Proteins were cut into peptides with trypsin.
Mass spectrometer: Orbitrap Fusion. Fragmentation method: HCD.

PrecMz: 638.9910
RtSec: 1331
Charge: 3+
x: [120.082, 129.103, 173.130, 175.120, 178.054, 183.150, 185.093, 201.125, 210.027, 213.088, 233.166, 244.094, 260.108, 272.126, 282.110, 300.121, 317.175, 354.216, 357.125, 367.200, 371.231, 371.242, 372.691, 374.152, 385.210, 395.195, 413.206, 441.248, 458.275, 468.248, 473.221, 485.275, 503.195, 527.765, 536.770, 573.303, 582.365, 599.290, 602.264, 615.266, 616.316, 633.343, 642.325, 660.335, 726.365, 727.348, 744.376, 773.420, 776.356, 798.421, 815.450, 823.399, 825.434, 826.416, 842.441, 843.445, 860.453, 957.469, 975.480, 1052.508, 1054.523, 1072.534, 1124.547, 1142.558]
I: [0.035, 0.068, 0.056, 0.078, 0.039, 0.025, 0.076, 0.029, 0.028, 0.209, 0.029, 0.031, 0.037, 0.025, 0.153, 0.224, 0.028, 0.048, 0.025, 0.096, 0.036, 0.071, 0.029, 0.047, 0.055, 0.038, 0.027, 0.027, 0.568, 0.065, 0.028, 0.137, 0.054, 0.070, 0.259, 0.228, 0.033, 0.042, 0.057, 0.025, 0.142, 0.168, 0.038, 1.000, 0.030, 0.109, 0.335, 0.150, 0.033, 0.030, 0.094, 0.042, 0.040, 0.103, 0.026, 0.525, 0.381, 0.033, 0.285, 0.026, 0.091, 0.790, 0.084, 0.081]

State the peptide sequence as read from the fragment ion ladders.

From precursor m/z 638.9910 and charge 3+, the neutral mass comes to 1913.951 Da.

y ions, from the C-terminus, starting at water plus a proton (19.018):
y1 175.120: +156.102 = R
y3 371.242: +196.122 = tentatively P + V, order unknown
y4 458.275: +87.033 = S
y5 573.303: +115.028 = D
y6 660.335: +87.032 = S
y7 773.420: +113.085 = L/I
y8 860.453: +87.033 = S
y9 975.480: +115.027 = D
y10 1072.534: +97.054 = P
Subtract the last y ion from the whole peptide (MH+): 842.42 = residues not identified by this step

From the N-terminus, the b series, with one proton (1.007) as its origin:
b 371.231: +370.224 = residues not identified by this step
b 485.275: +114.044 = N
b 616.316: +131.041 = M
b 744.376: +128.060 = Q
b 843.445: +99.069 = V
b 1142.558: +299.113 = residues not identified by this step

These steps get as far as [gap 370.224]NMQVPDSLSDS[gap 196.122]R, leaving the gaps open. L is written for L/I.

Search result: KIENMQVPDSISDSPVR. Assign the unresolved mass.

Gap 370.224 -> KIE (370.222)
Gap 196.122 -> PV (196.121)
Peptide mass: 1913.952 Da (calculated).

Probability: 99%
Assigned peaks:
175.120 y1
371.242 y3
458.275 y4
573.303 y5
660.335 y6
773.420 y7
860.453 y8
975.480 y9
1072.534 y10
536.770 y10++
371.231 b3
485.275 b4
616.316 b5
744.376 b6
372.691 b6++
843.445 b7
1142.558 b10
354.216 y3-NH3
441.248 y4-NH3
642.325 y6-H2O
842.441 y8-H2O
957.469 y9-H2O
1054.523 y10-H2O
527.765 y10-H2O++
468.248 b4-NH3
599.290 b5-NH3
726.365 b6-H2O
727.348 b6-NH3
825.434 b7-H2O
826.416 b7-NH3
1124.547 b10-H2O
815.450 a7
173.130 internal SI-CO
185.093 internal SP
201.125 internal SI
213.088 internal PD
244.094 internal EN
260.108 internal MQ
282.110 internal PDS-H2O
300.121 internal PDS
374.152 internal NMQ
413.206 internal PDSI
473.221 internal NMQV
503.195 internal ENMQ
615.266 internal PDSISD